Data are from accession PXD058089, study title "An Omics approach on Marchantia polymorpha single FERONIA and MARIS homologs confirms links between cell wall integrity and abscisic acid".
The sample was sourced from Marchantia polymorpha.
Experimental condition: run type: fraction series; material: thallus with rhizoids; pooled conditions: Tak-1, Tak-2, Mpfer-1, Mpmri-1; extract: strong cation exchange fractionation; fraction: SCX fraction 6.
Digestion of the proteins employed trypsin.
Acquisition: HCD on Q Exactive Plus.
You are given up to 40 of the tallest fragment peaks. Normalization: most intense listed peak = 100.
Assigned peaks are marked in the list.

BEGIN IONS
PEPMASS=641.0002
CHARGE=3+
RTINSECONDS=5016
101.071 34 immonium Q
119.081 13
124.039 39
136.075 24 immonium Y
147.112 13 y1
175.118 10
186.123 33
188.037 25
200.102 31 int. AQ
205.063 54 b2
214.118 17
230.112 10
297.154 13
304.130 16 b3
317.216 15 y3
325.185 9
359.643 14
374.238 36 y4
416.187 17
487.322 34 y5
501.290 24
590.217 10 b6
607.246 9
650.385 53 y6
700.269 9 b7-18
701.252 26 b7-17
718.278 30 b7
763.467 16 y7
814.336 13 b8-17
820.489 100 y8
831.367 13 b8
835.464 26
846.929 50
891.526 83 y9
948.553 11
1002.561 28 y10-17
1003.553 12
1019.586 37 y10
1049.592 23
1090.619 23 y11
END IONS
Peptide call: GM[Oxidation]VDNGQLAQAGLYLGGLK
Confidence: 0.99
Lower-ranked matches: n/a
PTMs: oxidation on M2 | Calculated monoisotopic mass: 1919.9775 Da | Mass error: +0.7 ppm | Bonds covered: 14 of 18 | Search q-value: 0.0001 | Source protein: Profilin (AXG93_2139s1040, A0A176WLP3) | Protein positions: 54-72 | Species: Marchantia polymorpha